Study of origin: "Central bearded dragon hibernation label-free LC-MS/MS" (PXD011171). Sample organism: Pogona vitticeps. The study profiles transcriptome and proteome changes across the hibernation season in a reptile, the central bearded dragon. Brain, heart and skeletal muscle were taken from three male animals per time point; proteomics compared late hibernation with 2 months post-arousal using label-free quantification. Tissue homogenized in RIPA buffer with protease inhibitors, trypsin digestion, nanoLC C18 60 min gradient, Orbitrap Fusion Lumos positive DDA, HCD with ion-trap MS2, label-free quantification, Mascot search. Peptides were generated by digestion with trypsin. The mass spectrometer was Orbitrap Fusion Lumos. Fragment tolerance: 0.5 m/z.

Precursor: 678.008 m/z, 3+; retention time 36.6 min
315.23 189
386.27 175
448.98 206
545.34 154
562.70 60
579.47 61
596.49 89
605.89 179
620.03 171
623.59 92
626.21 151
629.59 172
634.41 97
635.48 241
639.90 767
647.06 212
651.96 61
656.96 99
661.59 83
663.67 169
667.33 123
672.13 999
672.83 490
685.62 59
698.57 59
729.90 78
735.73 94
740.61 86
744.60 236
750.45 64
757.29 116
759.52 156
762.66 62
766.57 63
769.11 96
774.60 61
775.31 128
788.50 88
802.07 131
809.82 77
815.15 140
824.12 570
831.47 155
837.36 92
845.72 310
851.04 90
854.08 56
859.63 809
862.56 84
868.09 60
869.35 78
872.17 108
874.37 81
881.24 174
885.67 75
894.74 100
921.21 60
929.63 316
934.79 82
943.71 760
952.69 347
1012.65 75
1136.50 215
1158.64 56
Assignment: DRTGDETVFDRPKEAPAK
Assignment confidence: 0.99
Mods: none
Formula: C86H138N26O31
Calculated monoisotopic mass: 2031.0021 Da
Explained intensity: 58%
Cleavages seen: 13 of 17
From protein: Musculoskeletal embryonic nuclear protein 1 (LOC110080623, A0ABM5FKC3)
Location: 375-392
Species: Pogona vitticeps
Observed mass: 2031.002 Da
Stretches of unproven order: T3-G4, E6-T7, F9-D10, P12-K13
Fragment matches: 315.23: y3 | 386.27: y4 | 448.98: y8²⁺ | 545.34: b5 | 605.89: b16³⁺ | 629.59: y11²⁺ or b17³⁺ | 639.90: y17³⁺ | 647.06: b11²⁺ | 672.13: precursor-H2O³⁺ | 740.61: y7 | 744.60: y13²⁺ | 750.45: b13-H2O²⁺ | 757.29: b7-H2O | 759.52: b13²⁺ | 775.31: b7 | 802.07: y14²⁺ | 815.15: b14-H2O²⁺ | 824.12: b14²⁺ | 859.63: b15²⁺ | 874.37: b8 | 881.24: y16²⁺ | 943.71: b17²⁺ | 1136.50: b10 | 1158.64: y10